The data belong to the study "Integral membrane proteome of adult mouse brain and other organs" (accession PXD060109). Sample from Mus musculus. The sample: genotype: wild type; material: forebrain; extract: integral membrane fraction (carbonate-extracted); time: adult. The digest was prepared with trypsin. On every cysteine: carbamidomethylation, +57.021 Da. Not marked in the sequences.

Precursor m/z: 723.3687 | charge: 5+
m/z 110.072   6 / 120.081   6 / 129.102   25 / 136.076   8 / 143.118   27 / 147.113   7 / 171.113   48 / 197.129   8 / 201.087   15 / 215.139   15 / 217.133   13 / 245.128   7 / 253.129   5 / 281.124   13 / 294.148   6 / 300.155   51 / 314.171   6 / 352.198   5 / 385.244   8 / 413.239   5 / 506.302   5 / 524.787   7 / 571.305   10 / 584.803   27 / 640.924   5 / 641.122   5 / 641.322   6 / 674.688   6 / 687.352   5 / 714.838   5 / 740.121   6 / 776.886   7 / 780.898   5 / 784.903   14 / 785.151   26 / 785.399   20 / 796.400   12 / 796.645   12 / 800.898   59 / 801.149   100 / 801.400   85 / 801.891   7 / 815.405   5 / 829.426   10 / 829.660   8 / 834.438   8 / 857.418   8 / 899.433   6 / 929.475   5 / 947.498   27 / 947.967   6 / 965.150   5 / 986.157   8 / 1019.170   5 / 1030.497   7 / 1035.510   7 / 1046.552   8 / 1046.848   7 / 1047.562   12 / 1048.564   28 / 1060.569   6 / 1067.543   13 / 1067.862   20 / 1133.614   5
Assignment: VAEIPFNSTNKYQLSIHEREDSPQSHVLVM(ox)K (good)
Modifications: oxidation on M30
Molecular formula: C158H250N44O51S
Calculated monoisotopic mass: 3611.8042 Da
Precursor mass error: +0.8 ppm
Share of listed intensity explained: 25%
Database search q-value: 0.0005
Organism: Mus musculus
Neutral mass: 3611.807 Da
Order not shown by the fragments: V1-A2, P5-F6, N7-D21, P23-V27, L28-V29
Fragment annotation:
- 110.072: imm(H)
- 120.081: imm(F)
- 129.102: y1-H2O
- 136.076: imm(Y)
- 143.118: a2
- 147.113: y1
- 171.113: b2
- 294.148: y2
- 300.155: b3
- 314.171: int AEI
- 352.198: y9³⁺
- 385.244: a4
- 413.239: b4
- 506.302: y4
- 571.305: y10²⁺
- 986.157: y25³⁺